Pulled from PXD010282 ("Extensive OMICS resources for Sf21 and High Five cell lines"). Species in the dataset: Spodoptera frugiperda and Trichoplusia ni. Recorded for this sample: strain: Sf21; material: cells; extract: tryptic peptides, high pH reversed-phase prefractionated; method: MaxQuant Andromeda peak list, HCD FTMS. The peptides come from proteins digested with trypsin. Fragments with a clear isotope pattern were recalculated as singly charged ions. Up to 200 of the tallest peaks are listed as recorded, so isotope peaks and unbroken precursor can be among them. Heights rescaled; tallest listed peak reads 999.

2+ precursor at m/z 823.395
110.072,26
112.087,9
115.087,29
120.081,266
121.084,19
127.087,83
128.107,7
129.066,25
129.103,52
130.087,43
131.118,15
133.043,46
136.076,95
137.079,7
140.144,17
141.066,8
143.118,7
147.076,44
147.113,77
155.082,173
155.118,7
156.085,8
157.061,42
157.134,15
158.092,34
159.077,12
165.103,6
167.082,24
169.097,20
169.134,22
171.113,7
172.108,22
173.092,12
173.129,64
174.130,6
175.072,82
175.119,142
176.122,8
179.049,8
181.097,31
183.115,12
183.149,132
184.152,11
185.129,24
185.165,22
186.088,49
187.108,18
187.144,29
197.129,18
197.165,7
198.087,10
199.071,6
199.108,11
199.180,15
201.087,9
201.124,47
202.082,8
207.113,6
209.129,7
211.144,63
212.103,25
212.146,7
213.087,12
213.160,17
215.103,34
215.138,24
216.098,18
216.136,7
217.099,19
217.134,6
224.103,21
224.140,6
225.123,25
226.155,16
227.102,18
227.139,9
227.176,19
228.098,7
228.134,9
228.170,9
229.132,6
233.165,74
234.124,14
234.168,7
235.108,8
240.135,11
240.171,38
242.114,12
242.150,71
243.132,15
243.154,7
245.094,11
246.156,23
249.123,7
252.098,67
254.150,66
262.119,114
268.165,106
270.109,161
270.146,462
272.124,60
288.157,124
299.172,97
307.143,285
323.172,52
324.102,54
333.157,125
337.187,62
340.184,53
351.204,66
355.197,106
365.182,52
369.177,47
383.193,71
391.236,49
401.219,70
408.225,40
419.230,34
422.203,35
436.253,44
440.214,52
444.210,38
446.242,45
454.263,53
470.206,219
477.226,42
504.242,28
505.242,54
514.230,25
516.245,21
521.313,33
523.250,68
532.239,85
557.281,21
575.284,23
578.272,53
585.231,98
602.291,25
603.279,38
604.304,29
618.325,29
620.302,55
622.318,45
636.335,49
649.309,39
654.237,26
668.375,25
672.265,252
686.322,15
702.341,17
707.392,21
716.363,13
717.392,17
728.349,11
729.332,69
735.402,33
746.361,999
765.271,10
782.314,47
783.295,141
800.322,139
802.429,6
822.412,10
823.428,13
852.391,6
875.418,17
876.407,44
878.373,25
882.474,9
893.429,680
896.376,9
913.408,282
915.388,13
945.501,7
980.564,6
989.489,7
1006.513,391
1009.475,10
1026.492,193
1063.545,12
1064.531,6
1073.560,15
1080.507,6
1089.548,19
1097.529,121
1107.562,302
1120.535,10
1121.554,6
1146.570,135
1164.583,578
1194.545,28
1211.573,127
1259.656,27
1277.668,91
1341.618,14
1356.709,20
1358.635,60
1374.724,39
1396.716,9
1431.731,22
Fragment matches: Imm-F = 120.081, Imm-F iso1 = 121.084, y_1-H2O = 129.103, y_1-NH3 = 130.087, Imm-C(cam) = 133.043, Imm-Y = 136.076, Imm-Y iso1 = 137.079, a_2 = 147.076, y_1 = 147.113, b_2-H2O = 157.061, b_2 = 175.072, b_3-H2O = 270.146, b_3 = 288.157, int NAL = 299.172, y_2 = 307.143, int FNA = 333.157, int LQSD = 444.210, int LFNA = 446.242, y_3 = 470.206, y_8-NH3++ = 505.242, b_5-NH3 = 532.239, y_4 = 585.231, b_6-H2O = 602.291, b_6-NH3 = 603.279, b_6 = 620.302, y_5 = 672.265, b_7-NH3 = 716.363, y_6-H2O = 782.314, y_6-NH3 = 783.295, y_6 = 800.322, y_7-NH3 = 896.376, y_7 = 913.408, y_8-NH3 = 1009.475, y_8 = 1026.492, y_9-NH3 = 1080.507, y_9 = 1097.529, y_10-NH3 = 1194.545, y_10 = 1211.573, y_11-NH3 = 1341.618, y_11 = 1358.635
Candidate sequences:
1. SSLFNALLQSDYC[+57.0215]K - confident, 99%
Molecular formula: C72H112N18O24S
Intensity explained: 34%
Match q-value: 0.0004
Precursor neutral mass: 1644.775 Da
Stretches of unproven order: none